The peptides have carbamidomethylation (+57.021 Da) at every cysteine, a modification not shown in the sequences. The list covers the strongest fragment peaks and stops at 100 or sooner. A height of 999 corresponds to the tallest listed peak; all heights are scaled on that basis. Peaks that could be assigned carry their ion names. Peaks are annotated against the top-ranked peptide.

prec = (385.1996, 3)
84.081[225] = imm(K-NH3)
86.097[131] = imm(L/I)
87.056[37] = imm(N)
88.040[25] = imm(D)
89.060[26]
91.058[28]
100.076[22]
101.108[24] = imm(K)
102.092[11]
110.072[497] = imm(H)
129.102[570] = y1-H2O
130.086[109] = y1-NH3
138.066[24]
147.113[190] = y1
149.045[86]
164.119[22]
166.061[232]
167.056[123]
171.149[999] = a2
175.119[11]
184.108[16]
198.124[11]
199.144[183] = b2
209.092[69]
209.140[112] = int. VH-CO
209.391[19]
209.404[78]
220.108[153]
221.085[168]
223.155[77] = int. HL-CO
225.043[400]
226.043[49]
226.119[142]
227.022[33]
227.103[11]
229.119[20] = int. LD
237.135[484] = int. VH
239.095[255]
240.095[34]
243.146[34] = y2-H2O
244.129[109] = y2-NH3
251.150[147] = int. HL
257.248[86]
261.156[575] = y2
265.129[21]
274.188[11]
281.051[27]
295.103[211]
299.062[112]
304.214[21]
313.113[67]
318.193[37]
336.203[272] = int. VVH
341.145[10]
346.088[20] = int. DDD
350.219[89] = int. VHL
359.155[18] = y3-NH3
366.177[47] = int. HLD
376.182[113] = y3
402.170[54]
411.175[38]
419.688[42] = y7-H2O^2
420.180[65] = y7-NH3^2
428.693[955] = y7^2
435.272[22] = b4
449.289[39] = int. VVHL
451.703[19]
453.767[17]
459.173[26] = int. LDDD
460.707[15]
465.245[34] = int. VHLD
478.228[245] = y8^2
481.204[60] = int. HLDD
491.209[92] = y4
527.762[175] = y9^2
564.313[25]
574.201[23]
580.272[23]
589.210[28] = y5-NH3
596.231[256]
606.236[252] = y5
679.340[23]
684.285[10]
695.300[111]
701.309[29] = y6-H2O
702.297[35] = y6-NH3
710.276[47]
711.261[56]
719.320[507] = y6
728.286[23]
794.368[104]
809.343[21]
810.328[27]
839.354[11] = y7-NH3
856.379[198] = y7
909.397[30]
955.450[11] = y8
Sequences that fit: {"VVVHLDDDNK": "99%"}
Explained intensity: 69% | Bond coverage: 9 of 9 | Protein match: NAD-reducing hydrogenase HoxS subunit beta (hoxH, P22320) | Position in protein: 19-28 | Organism: Cupriavidus necator | Residues whose order the peaks leave open: none

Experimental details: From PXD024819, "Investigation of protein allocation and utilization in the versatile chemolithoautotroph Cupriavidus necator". The sample comes from Cupriavidus necator H16. Conditions of this sample: strain: H16 (DSM 428); genome: GCA_000009285.2; material: whole cells; setting: chemostat steady state; medium: minimal medium, ammonium limitation (fructose carbon source); dilution rate: 0.20 per hour. Cleaved with trypsin. The measurements used Q Exactive HF as the mass spectrometer and HCD for fragmentation.